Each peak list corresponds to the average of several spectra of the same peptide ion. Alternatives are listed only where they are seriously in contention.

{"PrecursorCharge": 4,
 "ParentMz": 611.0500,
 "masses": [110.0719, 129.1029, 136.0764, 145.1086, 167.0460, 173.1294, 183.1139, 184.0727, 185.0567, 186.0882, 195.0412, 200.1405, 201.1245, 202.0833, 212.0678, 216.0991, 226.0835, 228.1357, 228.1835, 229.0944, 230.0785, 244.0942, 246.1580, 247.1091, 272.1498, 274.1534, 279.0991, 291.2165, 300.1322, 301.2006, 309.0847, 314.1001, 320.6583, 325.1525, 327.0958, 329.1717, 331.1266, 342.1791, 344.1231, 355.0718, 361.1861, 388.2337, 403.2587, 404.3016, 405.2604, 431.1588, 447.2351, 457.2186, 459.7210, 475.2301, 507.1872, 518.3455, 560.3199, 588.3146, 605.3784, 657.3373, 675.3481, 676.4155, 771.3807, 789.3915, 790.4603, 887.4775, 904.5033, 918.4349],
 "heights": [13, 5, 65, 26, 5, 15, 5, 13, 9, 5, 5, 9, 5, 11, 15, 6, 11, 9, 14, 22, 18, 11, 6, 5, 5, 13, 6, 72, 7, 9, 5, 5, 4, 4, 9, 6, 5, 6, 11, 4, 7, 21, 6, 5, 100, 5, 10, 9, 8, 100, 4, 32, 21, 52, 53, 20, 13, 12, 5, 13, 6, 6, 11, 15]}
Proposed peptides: {"[iTRAQ4plex]-ESNISNEYDNNINNASINK[iTRAQ4plex]": "confident, 99%"}
Intensity explained: 86%
Annotation: imm Y at 136.0764 | cleaved tag at 145.1086 | internal IS-CO at 173.1294 | internal IS-H2O at 183.1139 | internal SN-H2O at 184.0727 | internal NA at 186.0882 | internal NI-CO at 200.1405 | internal IS at 201.1245 | internal SN at 202.0833 | internal NE-CO at 216.0991 | internal NE-H2O at 226.0835 | internal NI at 228.1357 | internal NN at 229.0944 | internal DN at 230.0785 | internal NE at 244.0942 | a1 at 246.1580 | b1 at 274.1534 | internal YD at 279.0991 | y1 at 291.2165 | internal NNA at 300.1322 | internal SNE at 331.1266 | internal NNI at 342.1791 | internal DNN at 344.1231 | b2 at 361.1861 | y2-NH3 at 388.2337 | y2 at 405.2604 | a3 at 447.2351 | b3-H2O at 457.2186 | b3 at 475.2301 | internal YDNN at 507.1872 | y3 at 518.3455 | a4 at 560.3199 | b4 at 588.3146 | y4 at 605.3784 | b5-H2O at 657.3373 | b5 at 675.3481 | y5 at 676.4155 | b6-H2O at 771.3807 | b6 at 789.3915 | y6 at 790.4603 | y7-NH3 at 887.4775 | y7 at 904.5033 | b7 at 918.4349

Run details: Sample: Plasmodium falciparum. The spectra were recorded with HCD fragmentation.